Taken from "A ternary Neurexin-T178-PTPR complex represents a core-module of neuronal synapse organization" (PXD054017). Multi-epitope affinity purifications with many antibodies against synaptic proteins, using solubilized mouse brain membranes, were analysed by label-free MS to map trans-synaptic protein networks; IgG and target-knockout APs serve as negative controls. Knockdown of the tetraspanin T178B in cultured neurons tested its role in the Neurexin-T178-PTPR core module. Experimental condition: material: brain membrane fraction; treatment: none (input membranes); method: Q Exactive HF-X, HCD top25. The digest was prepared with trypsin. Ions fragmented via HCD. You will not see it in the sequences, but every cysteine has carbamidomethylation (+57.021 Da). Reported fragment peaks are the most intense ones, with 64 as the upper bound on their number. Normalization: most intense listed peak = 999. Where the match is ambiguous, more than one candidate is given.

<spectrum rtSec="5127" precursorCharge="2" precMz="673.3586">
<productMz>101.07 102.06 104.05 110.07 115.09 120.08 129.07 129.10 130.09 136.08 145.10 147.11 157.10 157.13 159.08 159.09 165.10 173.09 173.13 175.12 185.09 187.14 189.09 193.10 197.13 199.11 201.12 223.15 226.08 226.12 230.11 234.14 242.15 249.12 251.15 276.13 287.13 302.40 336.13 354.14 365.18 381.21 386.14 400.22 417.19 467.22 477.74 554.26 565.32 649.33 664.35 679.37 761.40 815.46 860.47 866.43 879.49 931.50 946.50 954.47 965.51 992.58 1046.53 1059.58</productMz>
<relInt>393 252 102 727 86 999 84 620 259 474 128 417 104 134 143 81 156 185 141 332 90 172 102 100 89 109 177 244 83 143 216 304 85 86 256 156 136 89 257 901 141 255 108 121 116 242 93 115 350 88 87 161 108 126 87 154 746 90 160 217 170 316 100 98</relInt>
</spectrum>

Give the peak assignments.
{"147.11": "y1", "234.14": "y2", "381.21": "y3", "679.37": "y6", "879.49": "y8", "992.58": "y9", "565.32": "y10++", "354.14": "b3", "467.22": "b4", "554.26": "b5", "866.43": "b8", "965.51": "b9", "129.10": "y1-H2O", "130.09": "y1-NH3", "336.13": "b3-H2O", "649.33": "b6-H2O", "189.09": "a2", "664.35": "prec-H2O++", "173.13": "internal IS-CO", "201.12": "internal IS", "223.15": "internal HI-CO", "251.15": "internal HI", "400.22": "internal SLAQ", "101.07": "imm(Q)", "102.06": "imm(E)", "110.07": "imm(H)", "120.08": "imm(F)"}

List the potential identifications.
SEHISLAQVFSK, probability 99%

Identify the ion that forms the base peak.
The ion observed at m/z 120.08 is imm(F). It represents the immonium ion of phenylalanine.

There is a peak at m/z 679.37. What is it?
The peak at m/z 679.37 is assigned to y6, which represents the last 6 residues (AQVFSK), charge 1+.

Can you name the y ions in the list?
y1, y2, y3, y6, y8, y9 and y10.